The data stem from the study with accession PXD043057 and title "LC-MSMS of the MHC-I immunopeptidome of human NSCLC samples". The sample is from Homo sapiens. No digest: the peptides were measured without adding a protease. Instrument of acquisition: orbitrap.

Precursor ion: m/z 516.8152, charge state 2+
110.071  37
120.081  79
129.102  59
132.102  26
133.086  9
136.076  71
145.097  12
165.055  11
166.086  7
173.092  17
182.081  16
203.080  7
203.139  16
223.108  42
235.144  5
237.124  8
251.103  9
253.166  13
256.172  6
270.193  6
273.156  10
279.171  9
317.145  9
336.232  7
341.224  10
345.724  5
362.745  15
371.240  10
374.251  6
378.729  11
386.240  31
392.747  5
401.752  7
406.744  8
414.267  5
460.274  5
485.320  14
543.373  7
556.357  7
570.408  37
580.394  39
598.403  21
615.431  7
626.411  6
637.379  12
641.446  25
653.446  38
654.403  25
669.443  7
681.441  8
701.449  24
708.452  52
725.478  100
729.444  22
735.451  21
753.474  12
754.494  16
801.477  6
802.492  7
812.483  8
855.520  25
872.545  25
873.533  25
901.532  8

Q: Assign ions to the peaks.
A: y1 (132.102); y2 (203.139); y8 2+ (460.274); b2 (270.193); b4 (485.320); b5 (598.403); b6 (729.444); b8 (901.532); b2-NH3 (253.166); b5-H2O (580.394); b7-H2O (812.483); b7-H2O 2+ (406.744); a5 (570.408); a6 (701.449); a8 (873.533)

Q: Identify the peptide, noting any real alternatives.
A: LRSKIMTAL [confident, 99%]

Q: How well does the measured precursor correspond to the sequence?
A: The theoretical value, m/z 516.8153, yields a relative error of -0.3 ppm.

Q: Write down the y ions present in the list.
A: y1, y2 and y8.